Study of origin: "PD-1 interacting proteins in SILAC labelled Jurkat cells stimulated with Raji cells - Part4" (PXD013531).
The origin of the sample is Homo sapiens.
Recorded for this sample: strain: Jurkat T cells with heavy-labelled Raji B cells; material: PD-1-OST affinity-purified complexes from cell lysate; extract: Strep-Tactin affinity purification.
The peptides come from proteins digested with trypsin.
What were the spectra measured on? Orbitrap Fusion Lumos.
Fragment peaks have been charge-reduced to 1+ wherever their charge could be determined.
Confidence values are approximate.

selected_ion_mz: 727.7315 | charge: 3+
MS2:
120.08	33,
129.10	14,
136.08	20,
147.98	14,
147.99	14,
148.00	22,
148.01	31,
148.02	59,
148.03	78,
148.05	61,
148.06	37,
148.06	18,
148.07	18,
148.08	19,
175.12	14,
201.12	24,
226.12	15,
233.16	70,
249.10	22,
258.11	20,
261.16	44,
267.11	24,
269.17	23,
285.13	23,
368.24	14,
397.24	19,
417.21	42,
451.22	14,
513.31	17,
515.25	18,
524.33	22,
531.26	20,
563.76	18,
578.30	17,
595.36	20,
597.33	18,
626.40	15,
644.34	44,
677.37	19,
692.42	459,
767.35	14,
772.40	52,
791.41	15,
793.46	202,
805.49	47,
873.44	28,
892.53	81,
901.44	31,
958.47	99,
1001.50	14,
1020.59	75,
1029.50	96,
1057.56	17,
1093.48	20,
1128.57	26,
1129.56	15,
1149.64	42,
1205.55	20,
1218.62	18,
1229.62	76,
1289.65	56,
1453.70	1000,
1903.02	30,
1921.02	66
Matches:
1) FLPGYVGGIQEGAVTPAGVVNK[Label:13C(6)15N(2)] 0.99
Formula: C94[13C]6H157N23[15N]2O29 | Matched intensity: 40% | Bond coverage: 14 of 21 | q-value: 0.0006 | Protein match: 7-dehydrocholesterol reductase (DHCR7, Q9UBM7) | Residues: 121-142 | Protein's organism: Homo sapiens | Order not shown by the fragments: F1-L2, P3-Y5, I9-Q10, G18-V19, N21-K22
Peak assignments:
imm. F: 120.08
imm. Y: 136.08
PAG internal: 226.12
a2: 233.16
EGA internal: 258.11
b2: 261.16
y2: 269.17
y3: 368.24
y8^2: 397.24
PGYV internal: 417.21
y5: 524.33
PGYVGG internal: 531.26
b5: 578.30
y6: 595.36
b6: 677.37
y7: 692.42
b8: 791.41
y8: 793.46
y9: 892.53
y11: 1020.59
y12: 1149.64
b12: 1218.62
b13: 1289.65
y20-18: 1903.02
y20: 1921.02